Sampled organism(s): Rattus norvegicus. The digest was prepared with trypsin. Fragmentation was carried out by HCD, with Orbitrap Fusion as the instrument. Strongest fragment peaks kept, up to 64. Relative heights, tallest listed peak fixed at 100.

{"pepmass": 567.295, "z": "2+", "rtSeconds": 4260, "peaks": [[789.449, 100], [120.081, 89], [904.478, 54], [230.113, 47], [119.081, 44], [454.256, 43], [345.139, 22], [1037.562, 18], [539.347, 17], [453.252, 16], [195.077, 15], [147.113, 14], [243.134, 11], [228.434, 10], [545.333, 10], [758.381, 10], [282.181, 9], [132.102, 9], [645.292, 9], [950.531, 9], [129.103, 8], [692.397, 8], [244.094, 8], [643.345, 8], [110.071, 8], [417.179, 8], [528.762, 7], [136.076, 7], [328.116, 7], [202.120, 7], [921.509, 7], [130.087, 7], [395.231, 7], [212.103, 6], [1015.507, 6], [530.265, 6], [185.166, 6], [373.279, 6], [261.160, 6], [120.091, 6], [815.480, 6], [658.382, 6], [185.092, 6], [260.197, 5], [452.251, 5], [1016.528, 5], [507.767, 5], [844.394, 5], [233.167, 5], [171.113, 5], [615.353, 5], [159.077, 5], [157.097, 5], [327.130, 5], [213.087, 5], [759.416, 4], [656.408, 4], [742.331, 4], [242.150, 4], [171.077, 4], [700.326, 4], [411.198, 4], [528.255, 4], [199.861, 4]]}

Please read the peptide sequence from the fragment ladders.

The precursor, m/z 567.295 with charge state 2+, has neutral mass 1132.575 Da.

With water plus a proton (19.018) as the starting point, the y ladder from the C-terminus reads:
y1 147.113: +128.095 = K
y2 260.197: +113.084 = L/I
y3 373.279: +113.082 = L/I
y5 545.333: +172.054 = maybe D + G; order not shown
y6 692.397: +147.064 = F
y7 789.449: +97.052 = P
y8 904.478: +115.029 = D
Mass difference, last y ion to MH+: 229.10 = maybe Q + T; order not shown

The b series goes from the N-terminus, and its starting value is a proton (1.007):
b2 230.113: +229.106 = maybe Q + T; order not shown
b3 345.139: +115.026 = D

That gives <gap 229.106>DPF<gap 172.054>LLK; these steps do not settle the rest. L = Leu or Ile.

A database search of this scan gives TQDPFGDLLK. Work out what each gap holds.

TQ accounts for the 229.106 gap (calc. 229.106).
GD accounts for the 172.054 gap (calc. 172.048).
Whole peptide: calculated 1132.576 Da, measured 1132.575.

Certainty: 99%
Labelled peaks: imm(F) 120.081; y1-H2O 129.103; y1-NH3 130.087; y1 147.113; a2 202.120; b2-H2O 212.103; b2-NH3 213.087; b2 230.113; int QD 244.094; y2 260.197; b3-H2O 327.130; b3-NH3 328.116; b3 345.139; y3 373.279; y7++ 395.231; int DPFG 417.179; y9-H2O++ 507.767; int PFGDL 530.265; y5 545.333; int PFGDLL 643.345; y6 692.397; y7 789.449; y8 904.478; y9-NH3 1015.507